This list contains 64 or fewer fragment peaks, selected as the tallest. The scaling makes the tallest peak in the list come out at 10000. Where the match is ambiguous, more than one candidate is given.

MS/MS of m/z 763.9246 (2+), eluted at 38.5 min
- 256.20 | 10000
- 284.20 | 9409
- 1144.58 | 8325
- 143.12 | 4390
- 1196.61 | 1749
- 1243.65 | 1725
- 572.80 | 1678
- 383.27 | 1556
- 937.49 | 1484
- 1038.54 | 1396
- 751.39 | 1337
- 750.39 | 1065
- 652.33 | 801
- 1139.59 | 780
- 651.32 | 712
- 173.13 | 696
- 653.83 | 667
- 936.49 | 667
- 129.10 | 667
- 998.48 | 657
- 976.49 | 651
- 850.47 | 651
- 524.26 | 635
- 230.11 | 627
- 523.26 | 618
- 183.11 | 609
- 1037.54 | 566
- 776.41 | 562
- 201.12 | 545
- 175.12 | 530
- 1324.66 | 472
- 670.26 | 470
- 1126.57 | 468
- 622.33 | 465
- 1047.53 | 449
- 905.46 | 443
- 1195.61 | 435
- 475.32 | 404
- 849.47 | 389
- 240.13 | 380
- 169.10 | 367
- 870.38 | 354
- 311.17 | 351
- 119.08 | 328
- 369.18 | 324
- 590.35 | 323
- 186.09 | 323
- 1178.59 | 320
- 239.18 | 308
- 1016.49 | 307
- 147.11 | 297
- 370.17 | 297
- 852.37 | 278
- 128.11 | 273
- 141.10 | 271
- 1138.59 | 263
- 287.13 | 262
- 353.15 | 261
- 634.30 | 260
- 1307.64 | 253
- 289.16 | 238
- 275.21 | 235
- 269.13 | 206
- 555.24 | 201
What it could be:
1. [Carbamidomethyl]-LLVPAAEGEDSLKK (likely, 65%)
What each peak is: y1-H2O 129.10 | internal PA-CO 141.10 | a1 143.12 | y1 147.11 | internal PA 169.10 | internal SL-CO 173.13 | internal SL-H2O 183.11 | internal SL 201.12 | internal PAA 240.13 | a2 256.20 | y2 275.21 | b2 284.20 | internal PAAE 369.18 | b3 383.27 | y4 475.32 | y10²⁺ 524.26 | internal PAAEGE 555.24 | y11²⁺ 572.80 | y5 590.35 | y12²⁺ 622.33 | y7 776.41 | y8 905.46 | b9 937.49 | y9 976.49 | y10 1047.53 | y11-H2O 1126.57 | y11 1144.58 | y12 1243.65

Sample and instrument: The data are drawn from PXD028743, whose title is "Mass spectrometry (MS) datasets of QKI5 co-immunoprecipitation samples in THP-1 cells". The specimen is from Homo sapiens. Experimental condition: strain: THP-1; material: nuclear lysate; treatment: anti-QKI5 immunoprecipitation. Proteins were subjected to digestion with trypsin. Instrument and fragmentation method: Q Exactive, HCD.